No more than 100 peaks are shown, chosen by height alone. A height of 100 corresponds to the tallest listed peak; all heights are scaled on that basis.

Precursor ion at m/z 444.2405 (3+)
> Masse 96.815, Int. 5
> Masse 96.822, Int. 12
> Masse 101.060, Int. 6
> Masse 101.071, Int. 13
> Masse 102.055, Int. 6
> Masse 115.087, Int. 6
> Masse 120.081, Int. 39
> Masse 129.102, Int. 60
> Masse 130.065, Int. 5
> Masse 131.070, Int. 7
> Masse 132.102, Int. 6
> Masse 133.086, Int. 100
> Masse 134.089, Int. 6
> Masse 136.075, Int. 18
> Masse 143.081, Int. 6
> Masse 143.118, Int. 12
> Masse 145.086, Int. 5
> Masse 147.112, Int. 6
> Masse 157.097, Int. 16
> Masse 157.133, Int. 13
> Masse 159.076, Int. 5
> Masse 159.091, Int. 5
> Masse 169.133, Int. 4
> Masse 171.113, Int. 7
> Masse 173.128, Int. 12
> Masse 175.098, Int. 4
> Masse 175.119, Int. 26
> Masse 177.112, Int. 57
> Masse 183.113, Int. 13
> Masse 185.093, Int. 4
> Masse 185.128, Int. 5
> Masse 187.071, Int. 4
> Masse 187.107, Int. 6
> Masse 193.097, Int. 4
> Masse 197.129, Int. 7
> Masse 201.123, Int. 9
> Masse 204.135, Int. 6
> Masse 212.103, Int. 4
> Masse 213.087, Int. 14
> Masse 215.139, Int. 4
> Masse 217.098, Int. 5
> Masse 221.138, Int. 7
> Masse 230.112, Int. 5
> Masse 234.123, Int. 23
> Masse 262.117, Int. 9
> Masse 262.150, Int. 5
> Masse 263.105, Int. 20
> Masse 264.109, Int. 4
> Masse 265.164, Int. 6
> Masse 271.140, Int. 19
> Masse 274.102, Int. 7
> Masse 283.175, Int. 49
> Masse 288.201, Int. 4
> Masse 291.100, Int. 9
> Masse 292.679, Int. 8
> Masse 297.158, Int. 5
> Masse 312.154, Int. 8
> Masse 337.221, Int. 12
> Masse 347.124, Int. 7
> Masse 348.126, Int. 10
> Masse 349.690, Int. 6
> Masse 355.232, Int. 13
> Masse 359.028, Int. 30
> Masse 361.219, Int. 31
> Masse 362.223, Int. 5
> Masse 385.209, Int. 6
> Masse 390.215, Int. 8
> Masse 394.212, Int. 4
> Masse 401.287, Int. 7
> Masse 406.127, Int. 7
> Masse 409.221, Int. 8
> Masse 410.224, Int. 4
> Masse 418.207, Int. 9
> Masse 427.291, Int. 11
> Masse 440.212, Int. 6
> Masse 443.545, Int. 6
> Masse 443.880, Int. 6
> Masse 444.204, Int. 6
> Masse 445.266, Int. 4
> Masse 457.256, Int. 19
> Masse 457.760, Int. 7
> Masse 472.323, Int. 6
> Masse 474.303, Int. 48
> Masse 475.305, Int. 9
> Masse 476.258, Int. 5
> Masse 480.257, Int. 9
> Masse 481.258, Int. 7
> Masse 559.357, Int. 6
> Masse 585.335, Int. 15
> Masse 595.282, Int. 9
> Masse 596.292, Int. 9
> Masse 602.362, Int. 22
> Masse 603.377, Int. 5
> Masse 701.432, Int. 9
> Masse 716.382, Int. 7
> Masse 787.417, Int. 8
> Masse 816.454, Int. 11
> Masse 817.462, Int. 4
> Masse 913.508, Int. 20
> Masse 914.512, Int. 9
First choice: GVNFPDVQLSVR
Match probability: 0.99
Next best: none found
Modified residues: none
Elemental formula: C59H95N17O18
Mass error: -3.3 ppm
Matched intensity: 35%
Backbone bonds with an ion: 9 of 11
Ions assigned: imm(Q) (101.07); imm(F) (120.08); a2+ (129.10); b2+ (157.10); y1+ (175.12); b3+ (271.14); y5-H2O++ (292.68); int(PDV) (312.15); y3+ (361.22); y3+ 13C (362.22); a4+ (390.22); b4+ (418.21); int(PDVQ) (440.21); y8++ (457.26); y8++ 13C (457.76); y4+ (474.30); y4+ 13C (475.31); y5-NH3+ (585.34); y5+ (602.36); y6+ (701.43); y7+ (816.45); y7+ 13C (817.46); y8+ (913.51); y8+ 13C (914.51)

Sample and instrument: Peptides were generated by digestion with trypsin. Measured on Q Exactive (HCD).